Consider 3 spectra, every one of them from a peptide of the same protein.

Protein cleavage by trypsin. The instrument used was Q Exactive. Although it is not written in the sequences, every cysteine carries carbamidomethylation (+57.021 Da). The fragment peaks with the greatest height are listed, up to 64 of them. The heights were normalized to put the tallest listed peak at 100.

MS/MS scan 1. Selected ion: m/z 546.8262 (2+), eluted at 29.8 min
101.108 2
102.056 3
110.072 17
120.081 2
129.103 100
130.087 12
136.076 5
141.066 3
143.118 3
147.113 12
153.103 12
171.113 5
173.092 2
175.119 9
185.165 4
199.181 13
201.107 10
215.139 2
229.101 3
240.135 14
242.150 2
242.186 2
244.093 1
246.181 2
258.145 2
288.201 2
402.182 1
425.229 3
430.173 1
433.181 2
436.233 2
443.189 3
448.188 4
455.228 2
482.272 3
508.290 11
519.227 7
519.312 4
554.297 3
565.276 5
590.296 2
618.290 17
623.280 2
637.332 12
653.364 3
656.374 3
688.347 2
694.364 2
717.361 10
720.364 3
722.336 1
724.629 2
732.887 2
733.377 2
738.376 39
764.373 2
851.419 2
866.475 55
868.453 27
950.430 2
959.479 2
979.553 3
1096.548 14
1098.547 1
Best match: ILKTEGYIR
Confidence in the match: high, 99%
Fragment annotation: 101.11 (imm K), 102.06 (imm E), 136.08 (imm Y), 175.12 (y1), 199.18 (a2), 288.20 (y2), 425.23 (y7-NH3++), 508.29 (y4), 637.33 (y5), 720.36 (y6-H2O), 738.38 (y6), 866.48 (y7), 979.55 (y8)
Likely also present: KGM[Oxidation]DAVVIEKPMPDHTTAVK [z=4] - 147.11 (y1), 246.18 (y2), 448.19 (b4), 519.23 (b5), 519.31 (y5), 618.29 (b6), 656.37 (y6), 717.36 (b7), 868.45 (y8), 1096.55 (y10)

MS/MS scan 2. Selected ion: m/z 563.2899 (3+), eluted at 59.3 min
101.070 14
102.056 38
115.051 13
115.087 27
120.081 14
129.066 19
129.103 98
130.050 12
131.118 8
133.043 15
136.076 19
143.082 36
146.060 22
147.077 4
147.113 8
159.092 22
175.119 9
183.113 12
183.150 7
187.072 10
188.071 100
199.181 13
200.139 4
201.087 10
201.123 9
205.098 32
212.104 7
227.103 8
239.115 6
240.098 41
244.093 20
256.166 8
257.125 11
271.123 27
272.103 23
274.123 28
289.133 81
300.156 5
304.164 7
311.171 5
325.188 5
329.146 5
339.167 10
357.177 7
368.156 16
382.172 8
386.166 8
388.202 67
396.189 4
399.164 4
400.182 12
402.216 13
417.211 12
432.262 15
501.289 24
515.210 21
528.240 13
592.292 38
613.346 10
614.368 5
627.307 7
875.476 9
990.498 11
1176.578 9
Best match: AAEQQVGGELICKVW
Confidence in the match: high, 99%
Fragment annotation: 101.07 (imm Q), 102.06 (imm E), 115.09 (a2), 133.04 (imm C(cam)), 143.08 (b2), 159.09 (imm W), 205.10 (y1), 304.16 (y2), 382.17 (b4-H2O), 400.18 (b4), 432.26 (y3), 528.24 (b5), 592.29 (y4), 627.31 (b6)
Likely also present: ISSEPWDYVFYKR [z=3] - 175.12 (y1), 201.12 (b2), 613.35 (y4), 875.48 (y6), 990.50 (y7), 1176.58 (y8)

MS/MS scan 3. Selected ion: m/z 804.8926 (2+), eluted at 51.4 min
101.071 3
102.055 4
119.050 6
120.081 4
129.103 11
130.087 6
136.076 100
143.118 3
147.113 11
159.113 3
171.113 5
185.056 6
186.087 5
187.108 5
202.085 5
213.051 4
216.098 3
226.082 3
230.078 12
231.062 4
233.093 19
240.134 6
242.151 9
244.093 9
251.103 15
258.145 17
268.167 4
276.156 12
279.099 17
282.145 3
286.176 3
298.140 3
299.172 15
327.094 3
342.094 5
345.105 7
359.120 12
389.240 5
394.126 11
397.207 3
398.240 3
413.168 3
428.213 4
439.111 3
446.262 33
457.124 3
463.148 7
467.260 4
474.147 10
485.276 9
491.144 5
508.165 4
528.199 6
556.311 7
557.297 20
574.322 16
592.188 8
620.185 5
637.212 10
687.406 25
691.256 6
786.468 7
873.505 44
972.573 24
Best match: YDDNEVSVIQGIEK
Confidence in the match: high, 99%
Fragment annotation: 101.07 (imm Q), 102.06 (imm E), 129.10 (y1-H2O), 130.09 (y1-NH3), 136.08 (imm Y), 143.12 (int GI-CO), 147.11 (y1), 159.11 (int VS-CO), 171.11 (int GI), 186.09 (int QG), 187.11 (int VS), 216.10 (int NE-CO), 226.08 (int NE-H2O), 230.08 (int DN), 231.06 (int DD), 242.15 (int IQ), 244.09 (int NE), 251.10 (a2), 258.15 (y2-H2O), 268.17 (int VSV-H2O), 276.16 (y2), 279.10 (b2), 286.18 (int VSV), 299.17 (int IQG), 345.11 (int DDN), 359.12 (int DNE), 389.24 (y3), 394.13 (b3), 398.24 (int VIQG), 428.21 (int QGIE), 446.26 (y4), 474.15 (int DDNE), 491.14 (b4-NH3), 508.17 (b4), 556.31 (y5-H2O), 557.30 (y5-NH3), 574.32 (y5), 620.19 (b5-NH3), 637.21 (b5), 687.41 (y6), 786.47 (y7), 873.51 (y8), 972.57 (y9)

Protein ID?
Small ribosomal subunit protein uS8 (rpsH, A0A0B7GXN3, Treponema phagedenis).

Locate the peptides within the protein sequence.
ILKTEGYIR (39-47), YDDNEVSVIQGIEK (66-79), AAEQQVGGELICKVW (118-132).

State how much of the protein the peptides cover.
They cover 38 of 132 residues (29%).